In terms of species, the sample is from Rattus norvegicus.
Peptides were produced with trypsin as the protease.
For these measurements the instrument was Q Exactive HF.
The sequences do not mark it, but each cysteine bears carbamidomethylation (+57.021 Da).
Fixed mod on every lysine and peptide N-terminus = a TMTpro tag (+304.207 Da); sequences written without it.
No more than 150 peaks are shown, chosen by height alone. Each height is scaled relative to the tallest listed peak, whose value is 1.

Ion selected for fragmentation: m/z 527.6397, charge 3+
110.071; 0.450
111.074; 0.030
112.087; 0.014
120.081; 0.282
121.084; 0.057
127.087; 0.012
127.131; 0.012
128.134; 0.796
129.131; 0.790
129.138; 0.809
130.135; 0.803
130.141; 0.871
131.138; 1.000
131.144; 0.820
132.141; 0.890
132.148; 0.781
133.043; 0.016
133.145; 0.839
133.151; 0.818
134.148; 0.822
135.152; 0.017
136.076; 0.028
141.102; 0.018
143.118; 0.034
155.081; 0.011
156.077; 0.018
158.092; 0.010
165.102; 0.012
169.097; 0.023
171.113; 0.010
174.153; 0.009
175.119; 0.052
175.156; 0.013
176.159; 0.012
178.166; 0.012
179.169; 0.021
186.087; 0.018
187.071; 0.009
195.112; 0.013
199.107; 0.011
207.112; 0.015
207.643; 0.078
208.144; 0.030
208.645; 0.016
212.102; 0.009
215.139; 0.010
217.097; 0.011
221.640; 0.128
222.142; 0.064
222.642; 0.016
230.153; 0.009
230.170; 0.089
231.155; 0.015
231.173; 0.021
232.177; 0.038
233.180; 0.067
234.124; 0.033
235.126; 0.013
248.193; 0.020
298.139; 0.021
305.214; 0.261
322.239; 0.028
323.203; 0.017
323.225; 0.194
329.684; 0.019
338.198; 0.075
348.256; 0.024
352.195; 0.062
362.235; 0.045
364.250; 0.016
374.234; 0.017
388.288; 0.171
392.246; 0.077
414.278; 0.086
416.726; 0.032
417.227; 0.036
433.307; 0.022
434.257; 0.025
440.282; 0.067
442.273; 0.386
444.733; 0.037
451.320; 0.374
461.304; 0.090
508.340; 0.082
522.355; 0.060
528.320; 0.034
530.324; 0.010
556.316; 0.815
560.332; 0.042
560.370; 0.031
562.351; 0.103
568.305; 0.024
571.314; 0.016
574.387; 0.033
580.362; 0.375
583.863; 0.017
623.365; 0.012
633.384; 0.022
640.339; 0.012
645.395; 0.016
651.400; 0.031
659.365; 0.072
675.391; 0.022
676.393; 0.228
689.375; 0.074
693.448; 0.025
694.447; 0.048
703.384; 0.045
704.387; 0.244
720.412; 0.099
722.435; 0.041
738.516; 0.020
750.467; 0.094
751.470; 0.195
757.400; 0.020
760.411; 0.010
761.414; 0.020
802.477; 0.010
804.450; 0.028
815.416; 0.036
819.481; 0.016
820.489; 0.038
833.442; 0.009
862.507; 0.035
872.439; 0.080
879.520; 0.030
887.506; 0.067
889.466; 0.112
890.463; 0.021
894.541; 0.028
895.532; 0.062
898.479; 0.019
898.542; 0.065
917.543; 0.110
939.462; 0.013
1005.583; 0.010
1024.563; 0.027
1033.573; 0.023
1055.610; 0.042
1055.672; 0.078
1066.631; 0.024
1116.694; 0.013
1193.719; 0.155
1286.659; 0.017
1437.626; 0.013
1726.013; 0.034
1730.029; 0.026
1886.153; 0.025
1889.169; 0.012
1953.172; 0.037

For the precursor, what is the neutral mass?
By the relation M = (m/z − 1.00728) × 3, M is 1579.897 Da.

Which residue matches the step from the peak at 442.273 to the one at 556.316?
For a gap of 114.043, the match is asparagine (N), with residue mass 114.043.

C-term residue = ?
K = lysine.

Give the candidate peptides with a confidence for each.
HNFQGIEK, 99%

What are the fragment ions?
451.320 (y1 +K); 580.362 (y2 +E); 693.448 (y3 +I); 750.467 (y4 +G); 442.273 (b1 +H); 221.640 (b1++); 556.316 (b2 +N); 703.384 (b3 +F); 352.195 (b3++); 444.733 (b5++ +QG); 433.307 (y1-H2O); 562.351 (y2-H2O); 414.278 (a1); 675.391 (a3); 143.118 (int GI-CO); 158.092 (int QG-CO); 171.113 (int GI); 186.087 (int QG); 110.071 (immonium H); 120.081 (immonium F); 305.214 (tag ion); 127.131 (reporter); 128.134 (reporter); 129.131 (reporter); 129.138 (reporter); 130.135 (reporter); 130.141 (reporter); 131.138 (reporter); 131.144 (reporter); 132.141 (reporter); 132.148 (reporter); 133.145 (reporter); 133.151 (reporter); 134.148 (reporter); 135.152 (reporter); 111.074 (immonium H isotope); 121.084 (immonium F isotope); 222.142 (b1++ isotope); 222.642 (b1++ 2nd isotope)

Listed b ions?
b1, b2, b3 and b5.

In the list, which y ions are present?
y1, y2, y3 and y4.

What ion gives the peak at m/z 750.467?
mz=750.467; ion=y4; description=the last 4 residues (GIEK), charge 1+